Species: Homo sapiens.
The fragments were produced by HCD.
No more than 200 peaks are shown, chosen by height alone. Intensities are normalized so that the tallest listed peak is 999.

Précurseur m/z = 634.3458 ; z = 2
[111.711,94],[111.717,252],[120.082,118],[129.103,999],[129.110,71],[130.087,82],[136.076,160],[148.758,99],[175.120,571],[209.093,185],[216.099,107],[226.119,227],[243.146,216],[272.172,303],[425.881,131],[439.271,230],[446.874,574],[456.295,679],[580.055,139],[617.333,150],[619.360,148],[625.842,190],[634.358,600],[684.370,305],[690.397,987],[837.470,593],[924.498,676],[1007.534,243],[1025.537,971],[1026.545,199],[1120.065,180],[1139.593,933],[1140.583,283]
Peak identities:
- y1, 175.120
- y4, 456.295
- y5, 619.360
- y6, 690.397
- y7, 837.470
- y8, 924.498
- y9, 1025.537
- y10, 1139.593
- b2, 243.146
- y4-NH3, 439.271
- y9-H2O, 1007.534
- b2-NH3, 226.119
- int NT, 216.099
- imm(F), 120.082
- imm(Y), 136.076
- y9 iso1, 1026.545
Best candidate: KNTSFAYPAIR - near certain, 99%
Modifications: none; Chemical formula: C58H90N16O16; Monoisotopic mass: 1266.6721 Da; Precursor mass error: +3.9 ppm; Share of listed intensity explained: 60%; From protein: Small ribosomal subunit protein mS29 (DAP3, P51398); Species: Homo sapiens; Neutral mass: 1266.677 Da; Stretches of unproven order: P8-I10